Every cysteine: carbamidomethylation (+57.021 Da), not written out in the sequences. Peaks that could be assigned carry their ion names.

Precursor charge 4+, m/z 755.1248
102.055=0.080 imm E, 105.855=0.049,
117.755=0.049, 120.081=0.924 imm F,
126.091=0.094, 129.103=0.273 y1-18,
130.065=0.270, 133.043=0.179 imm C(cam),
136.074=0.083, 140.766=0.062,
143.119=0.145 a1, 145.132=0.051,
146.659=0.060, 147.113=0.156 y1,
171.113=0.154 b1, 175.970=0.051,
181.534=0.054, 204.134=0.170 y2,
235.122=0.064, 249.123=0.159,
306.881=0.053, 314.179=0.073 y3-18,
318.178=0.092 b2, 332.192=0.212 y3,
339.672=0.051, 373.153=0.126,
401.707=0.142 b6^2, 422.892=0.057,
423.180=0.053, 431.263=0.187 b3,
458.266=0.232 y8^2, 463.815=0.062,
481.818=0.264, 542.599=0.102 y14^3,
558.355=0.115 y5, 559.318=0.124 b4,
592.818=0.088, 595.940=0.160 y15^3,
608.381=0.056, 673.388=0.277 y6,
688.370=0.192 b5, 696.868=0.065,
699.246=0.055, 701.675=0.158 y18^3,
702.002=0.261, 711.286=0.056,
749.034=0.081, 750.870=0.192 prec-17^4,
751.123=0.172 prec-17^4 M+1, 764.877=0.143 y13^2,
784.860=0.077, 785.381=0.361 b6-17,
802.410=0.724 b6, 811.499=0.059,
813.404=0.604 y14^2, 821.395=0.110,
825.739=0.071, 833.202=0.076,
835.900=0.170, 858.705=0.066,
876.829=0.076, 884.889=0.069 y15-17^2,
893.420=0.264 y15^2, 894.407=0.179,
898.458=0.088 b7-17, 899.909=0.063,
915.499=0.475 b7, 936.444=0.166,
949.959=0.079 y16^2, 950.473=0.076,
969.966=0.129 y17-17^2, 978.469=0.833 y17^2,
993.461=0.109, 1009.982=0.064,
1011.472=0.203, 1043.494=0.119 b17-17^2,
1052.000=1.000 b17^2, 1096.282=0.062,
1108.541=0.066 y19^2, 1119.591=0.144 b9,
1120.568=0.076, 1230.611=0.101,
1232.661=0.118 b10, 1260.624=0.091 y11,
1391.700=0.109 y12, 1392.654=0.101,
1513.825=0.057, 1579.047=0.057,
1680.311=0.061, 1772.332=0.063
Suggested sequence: [+42.0106]-KFIQENIFGICPHMTEDNKDLIQGK
Conf.: secure
Molecular formula: C133H209N35O41S2
Protein: Protein disulfide-isomerase A3 (PDIA3, P30101)
Position in protein: 234-258
Organism: Homo sapiens
Precursor neutral mass: 3016.470 Da

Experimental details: Origin (species): Homo sapiens. Digest: trypsin. Ion dissociation was performed by HCD.